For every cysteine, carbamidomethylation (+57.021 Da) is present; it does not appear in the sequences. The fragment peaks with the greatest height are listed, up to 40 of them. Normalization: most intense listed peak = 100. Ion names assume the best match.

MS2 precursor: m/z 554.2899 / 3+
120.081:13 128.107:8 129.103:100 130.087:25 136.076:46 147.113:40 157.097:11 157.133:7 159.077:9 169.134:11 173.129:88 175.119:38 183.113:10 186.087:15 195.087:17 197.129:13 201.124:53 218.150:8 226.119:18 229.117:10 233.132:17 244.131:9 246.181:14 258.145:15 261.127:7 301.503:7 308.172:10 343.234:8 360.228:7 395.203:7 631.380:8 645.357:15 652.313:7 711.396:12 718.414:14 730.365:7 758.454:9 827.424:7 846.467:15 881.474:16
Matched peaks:
147.113: y1 +K
645.357: y6
758.454: y7 +I
129.103: y1-H2O
130.087: y1-NH3
258.145: y2-H2O
Rank 1: GDKEMVDKINAALEK - low, 60%; alternatively SIGVGQYQHDLSEVK with an M+1 precursor - very low, 15%; alternatively other - very low, 25%
The evidence is split between these peptides.

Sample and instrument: organism=Streptomyces peucetius subsp. caesius. Proteolysis was carried out with trypsin. Instrument = Q Exactive HF; fragmentation = HCD.